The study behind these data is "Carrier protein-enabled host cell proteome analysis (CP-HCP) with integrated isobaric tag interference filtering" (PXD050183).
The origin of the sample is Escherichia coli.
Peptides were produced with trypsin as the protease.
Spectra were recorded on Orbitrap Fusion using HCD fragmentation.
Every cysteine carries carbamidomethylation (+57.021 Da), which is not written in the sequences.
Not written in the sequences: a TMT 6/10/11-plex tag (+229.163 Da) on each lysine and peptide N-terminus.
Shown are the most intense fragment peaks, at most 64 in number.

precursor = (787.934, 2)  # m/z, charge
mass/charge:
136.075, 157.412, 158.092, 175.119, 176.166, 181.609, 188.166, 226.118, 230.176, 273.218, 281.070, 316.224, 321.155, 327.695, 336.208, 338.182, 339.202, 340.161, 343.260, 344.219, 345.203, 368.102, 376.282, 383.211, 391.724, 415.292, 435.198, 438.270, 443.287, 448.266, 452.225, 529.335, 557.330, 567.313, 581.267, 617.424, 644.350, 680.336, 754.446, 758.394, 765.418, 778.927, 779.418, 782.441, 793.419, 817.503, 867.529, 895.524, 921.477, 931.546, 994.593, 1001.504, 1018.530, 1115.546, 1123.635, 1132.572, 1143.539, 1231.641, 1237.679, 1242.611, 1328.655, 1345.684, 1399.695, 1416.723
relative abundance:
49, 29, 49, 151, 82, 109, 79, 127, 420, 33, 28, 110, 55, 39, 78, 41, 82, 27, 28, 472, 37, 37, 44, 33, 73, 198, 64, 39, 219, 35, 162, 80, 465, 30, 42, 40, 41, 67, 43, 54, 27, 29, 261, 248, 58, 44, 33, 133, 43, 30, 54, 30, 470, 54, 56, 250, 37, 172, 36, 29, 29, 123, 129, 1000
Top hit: NVNPQIVENYR [0.99]
PTMs: only the fixed ones
Formula: C66[13C]4H112N19[15N]O21
Calculated monoisotopic mass: 1573.8415 Da
Bonds covered: 10 of 10
From protein: Peptidase T (pepT, P65804)
Measured neutral mass: 1573.853 Da
Identified fragments:
y1 175.12
y2 338.18
y3 452.23
y4 581.27
y5 680.34
y6 793.42
y7 921.48
y8 1018.53
y9 1132.57
y10 1231.64
b5 782.44
b6 895.52
b7 994.59
b8 1123.64
b9 1237.68
y1-17 158.09
y2-17 321.16
y3-17 435.20
y8-17 1001.50
y9-17 1115.55
a6 867.53
precursor-18^2+ 778.93
precursor-17^2+ 779.42
int PQ 226.12
int PQI 339.20
int NPQ 340.16
int PQIV 438.27
int PQIVE 567.31
Y immonium 136.08